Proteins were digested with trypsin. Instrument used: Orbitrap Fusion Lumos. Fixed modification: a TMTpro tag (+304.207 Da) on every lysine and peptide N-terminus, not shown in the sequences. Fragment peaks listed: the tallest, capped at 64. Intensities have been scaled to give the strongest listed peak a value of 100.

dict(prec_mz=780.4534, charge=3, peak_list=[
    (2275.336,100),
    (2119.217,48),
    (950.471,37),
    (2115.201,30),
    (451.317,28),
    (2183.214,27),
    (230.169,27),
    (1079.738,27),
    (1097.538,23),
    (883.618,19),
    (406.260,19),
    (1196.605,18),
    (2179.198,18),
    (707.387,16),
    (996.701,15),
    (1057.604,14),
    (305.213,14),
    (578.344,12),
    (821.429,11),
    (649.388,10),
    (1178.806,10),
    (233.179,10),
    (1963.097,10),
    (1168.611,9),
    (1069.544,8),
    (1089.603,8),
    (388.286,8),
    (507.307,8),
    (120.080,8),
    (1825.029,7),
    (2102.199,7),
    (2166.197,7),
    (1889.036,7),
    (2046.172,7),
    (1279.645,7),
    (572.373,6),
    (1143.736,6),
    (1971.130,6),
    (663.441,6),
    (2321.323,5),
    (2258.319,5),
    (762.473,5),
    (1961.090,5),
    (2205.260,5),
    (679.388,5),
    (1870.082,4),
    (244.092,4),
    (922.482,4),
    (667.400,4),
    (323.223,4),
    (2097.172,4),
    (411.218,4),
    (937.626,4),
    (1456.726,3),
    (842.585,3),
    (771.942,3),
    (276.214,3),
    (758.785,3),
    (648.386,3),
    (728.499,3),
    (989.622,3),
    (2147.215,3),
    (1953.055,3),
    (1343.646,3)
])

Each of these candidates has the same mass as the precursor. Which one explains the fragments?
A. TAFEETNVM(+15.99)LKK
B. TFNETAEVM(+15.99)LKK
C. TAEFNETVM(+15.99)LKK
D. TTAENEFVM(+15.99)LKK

D, that is, TTAENEFVM(+15.99)LKK. For the b and y ions, the match counts are 11 for A, 11 for B, 11 for C and 16 for D.

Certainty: 0.99
Matched peaks:
ion	m/z
imm(F)	120.080
cleaved tag	305.213
b1+	406.260
y1+	451.317
b2+	507.307
y4++	572.373
b3+	578.344
a4+	679.388
b4+	707.387
b5+	821.429
y2+	883.618
a6+	922.482
b6+	950.471
y3+	996.701
a7+	1069.544
y4-CH4SO+	1079.738
b7+	1097.538
y4+	1143.736
a8+	1168.611
y5-CH4SO+	1178.806
b8+	1196.605
b9-CH4SO+	1279.645
b9+	1343.646
b10+	1456.726
b11-CH4SO+	1825.029
y11-CH4SO+	1870.082
b11+	1889.036